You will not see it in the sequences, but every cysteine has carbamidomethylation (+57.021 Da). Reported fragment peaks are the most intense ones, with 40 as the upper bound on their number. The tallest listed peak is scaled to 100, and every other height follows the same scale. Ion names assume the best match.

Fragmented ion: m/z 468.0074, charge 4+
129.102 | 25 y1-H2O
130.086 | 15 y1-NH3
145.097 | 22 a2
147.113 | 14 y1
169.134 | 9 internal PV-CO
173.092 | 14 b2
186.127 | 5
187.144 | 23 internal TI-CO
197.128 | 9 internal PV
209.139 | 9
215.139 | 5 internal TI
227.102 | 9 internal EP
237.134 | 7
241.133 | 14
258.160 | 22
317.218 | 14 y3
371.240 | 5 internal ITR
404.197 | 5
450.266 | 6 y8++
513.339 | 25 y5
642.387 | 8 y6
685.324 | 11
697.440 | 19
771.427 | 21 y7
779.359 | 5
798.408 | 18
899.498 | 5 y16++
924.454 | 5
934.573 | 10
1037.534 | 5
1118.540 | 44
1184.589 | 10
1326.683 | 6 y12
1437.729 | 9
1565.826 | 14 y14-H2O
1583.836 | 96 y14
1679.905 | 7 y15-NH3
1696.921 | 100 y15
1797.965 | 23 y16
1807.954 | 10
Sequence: ATITRPNTDKEEPVGLK
Certainty: near certain, 99%
Elemental formula: C80H137N23O28
Precursor error: +0.1 ppm
Matched intensity: 70%
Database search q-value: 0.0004
Protein match: Calponin-homology (CH) domain-containing protein (NEMVEDRAFT_v1g239614, A7RNL3)
Residues: 2363-2379

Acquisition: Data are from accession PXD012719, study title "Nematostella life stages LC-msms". organism=Nematostella vectensis. Cleaved with trypsin. Run on Q Exactive. Fragment m/z values are singly charged equivalents where a charge could be assigned, and as recorded otherwise.